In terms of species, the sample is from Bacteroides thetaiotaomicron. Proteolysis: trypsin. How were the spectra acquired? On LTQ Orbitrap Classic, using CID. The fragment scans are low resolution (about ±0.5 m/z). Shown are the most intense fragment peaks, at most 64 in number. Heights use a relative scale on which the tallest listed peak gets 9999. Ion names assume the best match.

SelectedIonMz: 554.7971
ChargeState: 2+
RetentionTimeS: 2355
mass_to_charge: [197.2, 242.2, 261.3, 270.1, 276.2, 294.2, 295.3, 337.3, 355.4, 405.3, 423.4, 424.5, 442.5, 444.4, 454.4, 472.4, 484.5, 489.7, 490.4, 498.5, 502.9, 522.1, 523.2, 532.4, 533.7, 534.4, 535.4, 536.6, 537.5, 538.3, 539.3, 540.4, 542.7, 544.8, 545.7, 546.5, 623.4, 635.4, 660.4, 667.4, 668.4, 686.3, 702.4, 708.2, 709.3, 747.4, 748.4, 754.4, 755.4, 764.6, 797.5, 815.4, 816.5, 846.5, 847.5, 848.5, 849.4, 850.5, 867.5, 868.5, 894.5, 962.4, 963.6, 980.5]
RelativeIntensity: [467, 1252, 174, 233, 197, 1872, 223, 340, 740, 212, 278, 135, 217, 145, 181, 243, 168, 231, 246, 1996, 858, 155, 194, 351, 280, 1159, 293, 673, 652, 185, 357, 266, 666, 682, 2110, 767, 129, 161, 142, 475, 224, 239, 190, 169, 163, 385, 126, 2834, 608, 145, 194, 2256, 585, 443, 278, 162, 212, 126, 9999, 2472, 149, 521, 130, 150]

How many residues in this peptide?
Residues: 9.

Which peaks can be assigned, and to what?
294.2 [y2], 667.4 [y5], 754.4 [y6], 867.5 [y7], 498.5 [y8^2], 242.2 [b2], 355.4 [b3], 442.5 [b4], 686.3 [b6], 815.4 [b7], 962.4 [b8], 405.3 [y3-H2O], 534.4 [y4-H2O], 849.4 [y7-H2O], 337.3 [b3-H2O], 539.3 [b5-H2O], 545.7 [p-H2O^2], 535.4 [y4-H2O M+1], 755.4 [y6 M+1], 816.5 [b7 M+1], 850.5 [y7-H2O M+1], 868.5 [y7 M+1], 963.6 [b8 M+1]

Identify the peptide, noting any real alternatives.
LKLSDEEFK
Certainty: very strong, 99%